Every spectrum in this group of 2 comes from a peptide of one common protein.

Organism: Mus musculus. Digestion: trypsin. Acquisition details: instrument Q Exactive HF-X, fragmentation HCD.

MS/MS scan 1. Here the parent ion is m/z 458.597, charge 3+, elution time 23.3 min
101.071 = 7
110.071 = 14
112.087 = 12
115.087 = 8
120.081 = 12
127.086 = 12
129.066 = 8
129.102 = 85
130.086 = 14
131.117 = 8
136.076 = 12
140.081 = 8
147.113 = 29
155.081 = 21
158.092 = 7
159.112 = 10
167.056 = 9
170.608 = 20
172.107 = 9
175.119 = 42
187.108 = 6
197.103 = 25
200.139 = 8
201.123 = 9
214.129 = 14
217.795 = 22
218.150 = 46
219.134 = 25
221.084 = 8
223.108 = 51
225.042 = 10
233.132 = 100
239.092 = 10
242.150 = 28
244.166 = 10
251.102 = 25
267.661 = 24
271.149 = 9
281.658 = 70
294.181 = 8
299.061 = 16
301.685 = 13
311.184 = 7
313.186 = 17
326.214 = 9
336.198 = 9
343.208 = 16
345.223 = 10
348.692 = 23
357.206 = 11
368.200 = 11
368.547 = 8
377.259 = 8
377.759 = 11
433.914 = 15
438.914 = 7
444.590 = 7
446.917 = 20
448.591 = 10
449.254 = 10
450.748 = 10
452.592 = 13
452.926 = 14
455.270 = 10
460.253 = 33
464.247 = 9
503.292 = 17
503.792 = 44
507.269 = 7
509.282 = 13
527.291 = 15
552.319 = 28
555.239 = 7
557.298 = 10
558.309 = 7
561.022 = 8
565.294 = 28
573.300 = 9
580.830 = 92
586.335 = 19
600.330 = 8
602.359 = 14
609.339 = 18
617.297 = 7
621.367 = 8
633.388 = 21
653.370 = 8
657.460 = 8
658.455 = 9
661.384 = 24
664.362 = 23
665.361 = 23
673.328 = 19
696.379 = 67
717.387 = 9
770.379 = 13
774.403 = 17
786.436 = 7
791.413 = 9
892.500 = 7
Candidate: GRGPPPVPRPTSR 99%
Fragment annotation: 112.087 (imm. R-NH3) | 158.092 (y1-NH3) | 175.119 (y1) | 197.103 (b2-NH3) | 214.129 (b2) | 233.132 (b5++) | 271.149 (b3) | 281.658 (b6++) | 294.181 (PPV internal) | 311.184 (RGP internal) | 348.692 (y6-NH3++) | 357.206 (y6++) | 368.200 (b4) | 368.547 (y10+++) | 449.254 (b9-NH3++) | 452.592 (precursor-H2O+++) | 452.926 (precursor-NH3+++) | 455.270 (y8++) | 460.253 (y4) | 503.792 (y9++) | 552.319 (y10++) | 580.830 (y11++) | 600.330 (b12++) | 661.384 (b7) | 696.379 (y6-NH3) | 892.500 (y8-NH3)

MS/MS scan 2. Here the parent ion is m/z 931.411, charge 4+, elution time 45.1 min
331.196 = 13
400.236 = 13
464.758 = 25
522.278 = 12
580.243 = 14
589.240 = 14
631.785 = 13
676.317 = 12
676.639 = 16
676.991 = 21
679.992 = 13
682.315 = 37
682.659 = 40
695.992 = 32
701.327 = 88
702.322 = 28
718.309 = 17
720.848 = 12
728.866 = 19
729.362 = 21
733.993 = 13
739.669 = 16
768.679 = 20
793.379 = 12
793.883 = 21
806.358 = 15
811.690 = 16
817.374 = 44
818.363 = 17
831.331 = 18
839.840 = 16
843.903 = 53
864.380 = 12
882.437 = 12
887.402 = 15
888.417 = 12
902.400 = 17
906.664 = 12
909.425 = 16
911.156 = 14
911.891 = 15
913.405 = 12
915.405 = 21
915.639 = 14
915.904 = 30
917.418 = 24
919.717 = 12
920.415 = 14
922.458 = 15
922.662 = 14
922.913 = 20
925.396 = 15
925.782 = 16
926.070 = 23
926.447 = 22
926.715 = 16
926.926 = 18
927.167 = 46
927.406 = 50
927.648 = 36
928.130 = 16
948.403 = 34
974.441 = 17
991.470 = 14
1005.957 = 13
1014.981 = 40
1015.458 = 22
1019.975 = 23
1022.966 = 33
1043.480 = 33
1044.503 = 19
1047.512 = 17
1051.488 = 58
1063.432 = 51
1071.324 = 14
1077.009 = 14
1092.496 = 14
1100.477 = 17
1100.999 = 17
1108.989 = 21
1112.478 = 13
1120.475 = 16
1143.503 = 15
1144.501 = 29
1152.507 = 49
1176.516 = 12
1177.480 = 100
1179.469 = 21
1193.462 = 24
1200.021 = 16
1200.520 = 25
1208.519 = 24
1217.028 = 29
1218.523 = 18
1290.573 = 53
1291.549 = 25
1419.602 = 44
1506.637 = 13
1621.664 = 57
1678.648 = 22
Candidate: TDEDRTVMDGGLESDGPNM(ox)TENGLEDESRPQRR 99%
Fragment annotation: 400.236 (y6++) | 464.758 (y7++) | 522.278 (y8++) | 580.243 (b11-H2O++) | 589.240 (b11++) | 682.315 (y17+++) | 701.327 (y18+++) | 718.309 (b6) | 728.866 (y12++) | 729.362 (y12++ iso1) | 739.669 (y19+++) | 768.679 (y20+++) | 793.379 (y13++) | 793.883 (y13++ iso1) | 811.690 (y21+++) | 817.374 (b7) | 831.331 (b16-NH3++) | 839.840 (b16++) | 843.903 (y14++) | 887.402 (y24+++) | 915.405 (precursor-CH4SO++++) | 917.418 (y15++) | 920.415 (a8) | 926.926 (precursor-H2O++++) | 927.167 (precursor-NH3++++) | 948.403 (b8) | 974.441 (y16++) | 1022.966 (y17++) | 1051.488 (y18++) | 1063.432 (b9) | 1100.477 (y19-NH3++) | 1108.989 (y19++) | 1120.475 (b10) | 1143.503 (y20-H2O++) | 1152.507 (y20++) | 1177.480 (b11) | 1208.519 (y21-NH3++) | 1217.028 (y21++) | 1290.573 (b12) | 1419.602 (b13) | 1506.637 (b14) | 1621.664 (b15)

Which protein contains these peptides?
FMR1 autosomal homolog 2 (Fxr2, A0A991EKZ2).

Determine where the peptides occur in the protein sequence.
GRGPPPVPRPTSR (566-578), TDEDRTVMDGGLESDGPNMTENGLEDESRPQRR (630-662).

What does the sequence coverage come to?
6% coverage, from 46 of 749 residues.